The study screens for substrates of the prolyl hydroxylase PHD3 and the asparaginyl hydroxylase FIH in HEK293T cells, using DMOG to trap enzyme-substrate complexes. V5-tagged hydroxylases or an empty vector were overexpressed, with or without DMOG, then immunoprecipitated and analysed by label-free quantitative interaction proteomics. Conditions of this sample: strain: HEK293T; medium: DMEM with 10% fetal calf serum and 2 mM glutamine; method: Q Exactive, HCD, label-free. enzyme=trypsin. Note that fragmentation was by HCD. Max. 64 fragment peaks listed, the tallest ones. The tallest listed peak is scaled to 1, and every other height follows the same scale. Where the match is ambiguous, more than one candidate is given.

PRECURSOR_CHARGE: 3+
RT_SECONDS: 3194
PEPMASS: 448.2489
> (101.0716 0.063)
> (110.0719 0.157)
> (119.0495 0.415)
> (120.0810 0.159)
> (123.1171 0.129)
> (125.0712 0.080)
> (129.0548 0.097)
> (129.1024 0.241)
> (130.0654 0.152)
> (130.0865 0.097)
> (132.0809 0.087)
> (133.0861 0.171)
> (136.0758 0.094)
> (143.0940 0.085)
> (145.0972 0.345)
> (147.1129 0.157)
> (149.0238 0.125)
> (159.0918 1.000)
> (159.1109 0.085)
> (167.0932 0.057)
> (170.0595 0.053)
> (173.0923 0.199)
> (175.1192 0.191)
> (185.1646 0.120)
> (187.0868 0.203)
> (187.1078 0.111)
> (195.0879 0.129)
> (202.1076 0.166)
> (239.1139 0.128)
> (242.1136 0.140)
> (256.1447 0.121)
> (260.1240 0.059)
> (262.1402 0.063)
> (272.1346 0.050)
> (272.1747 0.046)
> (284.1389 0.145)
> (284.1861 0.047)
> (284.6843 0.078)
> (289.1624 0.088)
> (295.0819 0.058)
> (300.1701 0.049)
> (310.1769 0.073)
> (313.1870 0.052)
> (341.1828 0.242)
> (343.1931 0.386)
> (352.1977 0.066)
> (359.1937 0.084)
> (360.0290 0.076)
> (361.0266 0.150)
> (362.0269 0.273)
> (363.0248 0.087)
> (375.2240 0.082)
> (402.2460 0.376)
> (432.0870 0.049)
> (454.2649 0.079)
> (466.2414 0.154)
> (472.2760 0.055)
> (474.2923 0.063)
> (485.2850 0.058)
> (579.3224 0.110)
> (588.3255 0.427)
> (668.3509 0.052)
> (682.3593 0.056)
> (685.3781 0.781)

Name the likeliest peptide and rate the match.
TASVLWPWINR
Estimated confidence: 99%
Next best: -

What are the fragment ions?
175.1192: y1, 289.1624: y2, 402.2460: y3, 588.3255: y4, 685.3781: y5, 343.1931: y5++, 173.0923: b2, 260.1240: b3, 359.1937: b4, 472.2760: b5, 272.1346: y2-NH3, 668.3509: y5-NH3, 242.1136: b3-H2O, 341.1828: b4-H2O, 454.2649: b5-H2O, 145.0972: a2, 187.1078: int(SV), 256.1447: int(WP-CO), 272.1747: int(LW-CO), 284.1389: int(WP), 300.1701: int(LW), 159.0918: immonium W